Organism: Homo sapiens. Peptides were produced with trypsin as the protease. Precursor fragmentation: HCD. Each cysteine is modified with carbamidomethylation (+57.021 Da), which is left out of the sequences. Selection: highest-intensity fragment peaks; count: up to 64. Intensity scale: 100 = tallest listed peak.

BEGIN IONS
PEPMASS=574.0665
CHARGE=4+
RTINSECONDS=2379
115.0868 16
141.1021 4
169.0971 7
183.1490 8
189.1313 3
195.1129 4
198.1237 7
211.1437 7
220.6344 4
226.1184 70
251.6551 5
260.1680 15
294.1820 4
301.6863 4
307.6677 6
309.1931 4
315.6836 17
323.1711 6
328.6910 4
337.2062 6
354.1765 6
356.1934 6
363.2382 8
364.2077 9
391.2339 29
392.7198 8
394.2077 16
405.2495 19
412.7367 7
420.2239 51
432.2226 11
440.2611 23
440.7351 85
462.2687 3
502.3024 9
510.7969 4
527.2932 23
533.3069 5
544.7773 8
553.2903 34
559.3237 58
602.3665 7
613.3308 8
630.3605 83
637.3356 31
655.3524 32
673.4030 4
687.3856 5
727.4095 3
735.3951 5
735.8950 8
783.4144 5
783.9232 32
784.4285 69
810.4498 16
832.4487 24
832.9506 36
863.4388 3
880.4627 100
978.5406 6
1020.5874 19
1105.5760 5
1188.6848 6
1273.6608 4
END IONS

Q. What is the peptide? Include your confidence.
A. PLPPPQPPPVPAPQPQQSPAPR
P(correct): 99%
Alternatives: -

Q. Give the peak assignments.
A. 141.1021 [int. PA-CO], 169.0971 [int. PA], 183.1490 [a2], 195.1129 [int. PP], 198.1237 [int. PQ-CO], 211.1437 [b2], 220.6344 [y4++], 226.1184 [int. PQ], 294.1820 [int. PPV], 323.1711 [int. PPQ], 354.1765 [int. QPQ], 391.2339 [int. PPPV], 394.2077 [int. PAPQ], 405.2495 [b4], 420.2239 [int. PPPQ], 432.2226 [y8-NH3++], 440.2611 [y4], 440.7351 [y8++], 462.2687 [int. PPVPA], 502.3024 [b5], 527.2932 [y5], 544.7773 [y10-NH3++], 553.2903 [y10++], 559.3237 [int. PPPVPA], 602.3665 [a6], 613.3308 [b6-NH3], 630.3605 [b6], 637.3356 [y12++], 655.3524 [y6], 727.4095 [b7], 735.3951 [y14++], 735.8950 [y14++ isotope], 783.4144 [y7], 783.9232 [y15++], 832.4487 [y16++], 832.9506 [y16++ isotope], 863.4388 [y8-NH3], 880.4627 [y8], 1020.5874 [b10], 1105.5760 [y10], 1188.6848 [b12], 1273.6608 [y12]

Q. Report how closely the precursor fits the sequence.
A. That is an error of -0.4 ppm, since the calculated m/z is 574.0667.

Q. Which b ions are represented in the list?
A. b2, b4, b5, b6, b7, b10 and b12.